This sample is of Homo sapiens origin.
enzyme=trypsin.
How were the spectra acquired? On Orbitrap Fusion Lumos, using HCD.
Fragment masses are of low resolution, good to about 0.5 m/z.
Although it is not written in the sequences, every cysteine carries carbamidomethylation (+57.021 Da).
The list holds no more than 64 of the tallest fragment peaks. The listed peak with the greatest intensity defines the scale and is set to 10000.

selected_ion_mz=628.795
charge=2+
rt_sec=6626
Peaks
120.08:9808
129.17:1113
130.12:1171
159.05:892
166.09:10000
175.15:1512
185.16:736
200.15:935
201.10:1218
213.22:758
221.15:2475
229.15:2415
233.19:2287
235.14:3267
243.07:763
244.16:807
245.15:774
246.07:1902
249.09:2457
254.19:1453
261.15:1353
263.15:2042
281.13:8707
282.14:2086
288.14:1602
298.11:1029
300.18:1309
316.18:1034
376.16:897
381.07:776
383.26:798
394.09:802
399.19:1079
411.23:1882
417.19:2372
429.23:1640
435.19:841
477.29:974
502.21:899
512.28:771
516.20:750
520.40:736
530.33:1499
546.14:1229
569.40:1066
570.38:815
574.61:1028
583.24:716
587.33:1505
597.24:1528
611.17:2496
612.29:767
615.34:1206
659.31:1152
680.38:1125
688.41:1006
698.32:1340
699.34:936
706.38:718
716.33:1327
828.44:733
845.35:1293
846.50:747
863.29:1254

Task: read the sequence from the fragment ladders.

The precursor m/z of 628.795 at charge 2+ translates to a neutral mass of 1255.575 Da.

Reading the y ions from the C-terminus, with water plus a proton (19.018) as the start:
y1 166.09: +147.07 = F
y2 281.13: +115.04 = D
y3 394.09: +112.96 = L/I
y(n) 828.44: +434.35 = a stretch of undetermined residues
From the last y ion to the intact peptide (MH+): 428.14 = a stretch of undetermined residues

From the N-terminus, the b series, with one proton (1.007) as its origin:
b(n) 300.18: +299.17 = tentatively L/I + W, order unknown
b(n) 429.23: +129.05 = E
b(n) 615.34: +186.11 = W
b(n) 716.33: +100.99 = T

Given the precursor mass, the b ion at 716.33 and the y ion at 394.09 break bonds that are 147.17 apart: F

These singly charged ions give only part of the sequence: [gap 299.17]EWTFLDF. I and L are not distinguished.

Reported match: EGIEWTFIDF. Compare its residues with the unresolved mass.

299.17 Da is EGI, whose residues add up to 299.148.
The whole peptide comes to 1255.576 Da, against 1255.575 measured.

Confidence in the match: 99%
Fragment matches: 166.09 is y(1)+ +F | 281.13 is y(2)+ +D | 394.09 is y(3)+ +I | 828.44 is y(6)+ +WTF | 300.18 is b(3)+ +EGI | 429.23 is b(4)+ +E | 615.34 is b(5)+ +W | 716.33 is b(6)+ +T | 263.15 is y(2)-H2O+ | 376.16 is y(3)-H2O+ | 411.23 is b(4)-H2O+ | 597.24 is b(5)-H2O+ | 698.32 is b(6)-H2O+ | 845.35 is b(7)-H2O+ | 587.33 is a(5)+ | 120.08 is immonium F | 846.50 is b(7)-H2O+ M+1